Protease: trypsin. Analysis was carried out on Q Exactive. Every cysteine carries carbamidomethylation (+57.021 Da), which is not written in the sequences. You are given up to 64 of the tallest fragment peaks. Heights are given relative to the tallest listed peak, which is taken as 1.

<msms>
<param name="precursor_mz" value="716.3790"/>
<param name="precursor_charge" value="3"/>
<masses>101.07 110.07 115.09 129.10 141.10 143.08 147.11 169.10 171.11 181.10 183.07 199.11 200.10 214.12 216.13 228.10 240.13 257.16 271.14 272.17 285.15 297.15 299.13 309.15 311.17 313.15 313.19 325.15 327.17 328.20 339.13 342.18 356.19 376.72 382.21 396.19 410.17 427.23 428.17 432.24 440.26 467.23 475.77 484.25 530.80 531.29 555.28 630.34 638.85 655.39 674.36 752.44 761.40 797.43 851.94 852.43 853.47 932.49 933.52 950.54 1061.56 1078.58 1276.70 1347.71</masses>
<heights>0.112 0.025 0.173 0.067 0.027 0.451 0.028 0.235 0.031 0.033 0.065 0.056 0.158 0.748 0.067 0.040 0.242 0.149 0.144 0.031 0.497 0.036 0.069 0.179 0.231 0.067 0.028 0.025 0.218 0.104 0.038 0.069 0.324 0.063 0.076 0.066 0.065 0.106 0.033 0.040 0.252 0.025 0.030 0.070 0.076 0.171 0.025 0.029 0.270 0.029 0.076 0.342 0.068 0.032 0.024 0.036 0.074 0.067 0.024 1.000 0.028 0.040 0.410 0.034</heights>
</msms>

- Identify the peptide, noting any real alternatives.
  - AAAAAAQASSAPTQPTPSKPAPR	0.99

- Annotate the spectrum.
  950.54 (y9), 214.12 (b3), 285.15 (b4), 143.08 (b2), 1276.70 (y12), 752.44 (y7), 356.19 (b5), 638.85 (y12(2+)), 440.26 (y4), 169.10 (internal AP), 327.17 (internal PTQ), 309.15 (internal PTQ-H2O), 115.09 (a2), 531.29 (y10-NH3(2+)), 200.10 (internal AQ), 257.16 (a4), 271.14 (internal AAQ), 101.07 (immonium Q), 427.23 (b6), 328.20 (y6(2+)), 674.36 (y13(2+)), 530.80 (y10-H2O(2+)), 342.18 (internal AAAQ), 761.40 (y15(2+)), 216.13 (internal SK), 376.72 (y7(2+)), 199.11 (internal PT), 852.43 (y17-NH3(2+)), 181.10 (internal PT-H2O), 171.11 (internal PT-CO), 272.17 (y2), 475.77 (y9(2+)), 655.39 (y6), 630.34 (y12-NH3(2+)), 313.19 (internal PSK), 1061.56 (y10-NH3), 141.10 (internal AP-CO), 555.28 (b7), 851.94 (y17-H2O(2+)), 933.52 (y9-NH3)

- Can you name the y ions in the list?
  y2, y4, y6, y7, y9, y12, y13 and y15.